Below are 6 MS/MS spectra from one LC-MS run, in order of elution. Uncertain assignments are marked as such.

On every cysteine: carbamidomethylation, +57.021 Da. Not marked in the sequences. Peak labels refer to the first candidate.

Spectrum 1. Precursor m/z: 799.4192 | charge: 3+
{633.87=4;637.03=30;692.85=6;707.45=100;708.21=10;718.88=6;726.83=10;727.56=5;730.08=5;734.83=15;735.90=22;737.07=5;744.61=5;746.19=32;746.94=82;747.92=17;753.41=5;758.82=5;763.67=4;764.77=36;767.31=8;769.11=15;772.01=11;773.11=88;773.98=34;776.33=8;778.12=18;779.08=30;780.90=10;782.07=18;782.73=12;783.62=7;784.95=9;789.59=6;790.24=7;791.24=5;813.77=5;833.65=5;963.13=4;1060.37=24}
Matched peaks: no ion series assigned
Proposed sequence: no peptide assigned

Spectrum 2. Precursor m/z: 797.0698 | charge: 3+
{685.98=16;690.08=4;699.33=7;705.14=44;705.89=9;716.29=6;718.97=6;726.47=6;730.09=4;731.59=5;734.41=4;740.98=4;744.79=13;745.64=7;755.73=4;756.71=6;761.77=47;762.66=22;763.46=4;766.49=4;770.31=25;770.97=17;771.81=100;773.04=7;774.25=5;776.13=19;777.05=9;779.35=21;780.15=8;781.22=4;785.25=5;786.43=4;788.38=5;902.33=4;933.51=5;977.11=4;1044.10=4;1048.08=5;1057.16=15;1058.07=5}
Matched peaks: no ion series assigned
Proposed sequence: unidentified

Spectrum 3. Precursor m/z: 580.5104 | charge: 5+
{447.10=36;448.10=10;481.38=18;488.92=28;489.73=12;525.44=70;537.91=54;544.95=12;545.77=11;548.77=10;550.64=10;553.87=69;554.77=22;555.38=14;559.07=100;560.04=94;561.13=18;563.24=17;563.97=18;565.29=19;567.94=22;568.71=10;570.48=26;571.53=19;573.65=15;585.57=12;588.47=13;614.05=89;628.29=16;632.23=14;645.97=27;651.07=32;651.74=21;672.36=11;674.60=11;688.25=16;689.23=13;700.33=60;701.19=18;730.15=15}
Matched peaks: y5 (447.10), y7 (688.25), b19+++ (651.07), b20+++ (700.33), y5 isotope (448.10)
Proposed sequence: SRPHENVVVSPHGIASILGM[Oxidation]LQLGADGK, 60%; else anything else, 40%

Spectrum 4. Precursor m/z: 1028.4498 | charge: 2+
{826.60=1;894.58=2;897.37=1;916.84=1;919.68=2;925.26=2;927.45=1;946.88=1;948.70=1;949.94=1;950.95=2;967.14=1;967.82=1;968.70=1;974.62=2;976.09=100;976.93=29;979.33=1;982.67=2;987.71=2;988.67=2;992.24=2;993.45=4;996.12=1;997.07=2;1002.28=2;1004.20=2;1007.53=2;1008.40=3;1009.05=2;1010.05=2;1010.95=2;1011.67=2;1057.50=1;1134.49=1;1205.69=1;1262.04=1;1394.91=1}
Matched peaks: no ion series assigned
Proposed sequence: no confident match

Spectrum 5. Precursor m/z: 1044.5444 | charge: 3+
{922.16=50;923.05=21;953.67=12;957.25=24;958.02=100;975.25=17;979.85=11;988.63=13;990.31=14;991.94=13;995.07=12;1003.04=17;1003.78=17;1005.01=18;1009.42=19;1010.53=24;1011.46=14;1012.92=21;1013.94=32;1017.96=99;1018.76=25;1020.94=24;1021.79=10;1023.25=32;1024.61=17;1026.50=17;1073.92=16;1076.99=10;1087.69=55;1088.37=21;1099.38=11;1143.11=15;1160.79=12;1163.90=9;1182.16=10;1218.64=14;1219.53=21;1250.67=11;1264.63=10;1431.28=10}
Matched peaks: no ion series assigned
Proposed sequence: no peptide assigned

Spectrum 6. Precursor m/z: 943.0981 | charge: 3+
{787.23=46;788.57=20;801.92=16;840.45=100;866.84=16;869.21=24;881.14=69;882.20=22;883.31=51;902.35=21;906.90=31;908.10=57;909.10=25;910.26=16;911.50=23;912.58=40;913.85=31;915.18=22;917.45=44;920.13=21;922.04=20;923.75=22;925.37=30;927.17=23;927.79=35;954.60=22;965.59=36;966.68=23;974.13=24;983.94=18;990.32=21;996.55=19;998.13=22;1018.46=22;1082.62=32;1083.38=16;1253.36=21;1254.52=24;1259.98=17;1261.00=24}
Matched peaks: no ion series assigned
Proposed sequence: no peptide assigned

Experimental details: Proteolysis was carried out with trypsin. Fragmentation used: CID. Fragment masses are of low resolution, good to about 0.5 m/z.